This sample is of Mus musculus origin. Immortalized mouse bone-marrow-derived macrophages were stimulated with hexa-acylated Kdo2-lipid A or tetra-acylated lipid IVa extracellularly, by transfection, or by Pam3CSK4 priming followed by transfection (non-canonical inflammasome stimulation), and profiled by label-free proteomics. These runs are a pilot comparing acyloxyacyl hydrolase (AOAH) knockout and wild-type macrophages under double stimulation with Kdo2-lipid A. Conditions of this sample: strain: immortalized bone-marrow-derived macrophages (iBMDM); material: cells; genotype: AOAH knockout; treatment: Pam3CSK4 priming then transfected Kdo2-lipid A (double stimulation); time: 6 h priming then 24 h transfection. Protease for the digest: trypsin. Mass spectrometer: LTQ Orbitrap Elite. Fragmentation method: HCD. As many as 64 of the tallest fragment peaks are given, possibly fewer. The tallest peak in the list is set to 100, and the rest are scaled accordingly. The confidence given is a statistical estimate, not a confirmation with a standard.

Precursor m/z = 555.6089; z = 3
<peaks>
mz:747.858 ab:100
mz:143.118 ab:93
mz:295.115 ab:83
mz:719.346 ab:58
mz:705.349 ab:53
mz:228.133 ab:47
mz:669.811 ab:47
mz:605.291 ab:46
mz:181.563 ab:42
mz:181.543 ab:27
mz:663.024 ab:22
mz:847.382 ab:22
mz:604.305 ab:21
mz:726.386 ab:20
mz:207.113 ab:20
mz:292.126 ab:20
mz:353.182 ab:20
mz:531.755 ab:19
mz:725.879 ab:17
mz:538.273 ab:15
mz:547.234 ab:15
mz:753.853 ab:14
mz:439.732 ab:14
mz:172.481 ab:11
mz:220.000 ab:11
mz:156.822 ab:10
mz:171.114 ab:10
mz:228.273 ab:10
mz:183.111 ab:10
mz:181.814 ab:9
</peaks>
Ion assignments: y5 at 604.305; y6 at 705.349; y6²⁺ at 353.182; y9²⁺ at 531.755; y10²⁺ at 605.291; y11²⁺ at 669.811; y12²⁺ at 719.346; y13²⁺ at 747.858; b1 at 171.114; b2 at 228.133; b7 at 847.382; a1 at 143.118
Suggested sequence: (+57.02)-LGVEFDEITADDRK - 0.80
Observed mass: 1663.805 Da